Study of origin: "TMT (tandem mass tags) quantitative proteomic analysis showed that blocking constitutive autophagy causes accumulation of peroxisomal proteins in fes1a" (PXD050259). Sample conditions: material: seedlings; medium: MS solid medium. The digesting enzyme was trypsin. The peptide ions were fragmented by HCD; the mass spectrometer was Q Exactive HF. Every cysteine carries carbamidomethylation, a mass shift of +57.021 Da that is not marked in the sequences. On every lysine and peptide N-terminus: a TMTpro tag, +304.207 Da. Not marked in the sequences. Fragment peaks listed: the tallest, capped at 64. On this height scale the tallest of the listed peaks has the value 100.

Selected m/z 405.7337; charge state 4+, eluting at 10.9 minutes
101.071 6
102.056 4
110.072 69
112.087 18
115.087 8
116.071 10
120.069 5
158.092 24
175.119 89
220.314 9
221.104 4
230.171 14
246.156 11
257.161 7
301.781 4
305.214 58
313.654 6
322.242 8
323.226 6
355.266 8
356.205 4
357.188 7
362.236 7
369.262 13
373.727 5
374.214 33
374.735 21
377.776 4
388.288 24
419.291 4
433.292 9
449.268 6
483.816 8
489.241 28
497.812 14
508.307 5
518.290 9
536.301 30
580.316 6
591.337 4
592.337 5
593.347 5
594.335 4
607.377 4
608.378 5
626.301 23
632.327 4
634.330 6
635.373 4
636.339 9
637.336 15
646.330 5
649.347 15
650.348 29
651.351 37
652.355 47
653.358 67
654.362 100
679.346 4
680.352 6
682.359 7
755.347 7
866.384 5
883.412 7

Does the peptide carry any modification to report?
No, none to report.

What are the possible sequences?
KQEHDQAR
Estimated probability: 0.99

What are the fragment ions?
101.07: Q immonium | 102.06: E immonium | 110.07: H immonium | 112.09: R-NH3 immonium | 158.09: y1-NH3 | 175.12: y1 | 246.16: y2 | 305.21: intact tag | 313.65: y5 2+ | 356.21: y3-H2O | 357.19: y3-NH3 | 369.26: b1 2+ | 374.21: y3 | 433.29: b2 2+ | 489.24: y4 | 497.81: b3 2+ | 626.30: y5 | 755.35: y6

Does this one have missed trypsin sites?
Count: 1. Location: after K1.

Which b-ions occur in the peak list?
b1, b2 and b3.

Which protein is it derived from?
Outer membrane OMP85 family protein (F9F8.12, Q9SRL6), residues 502 to 509; it is shared, with other genes numbering 3.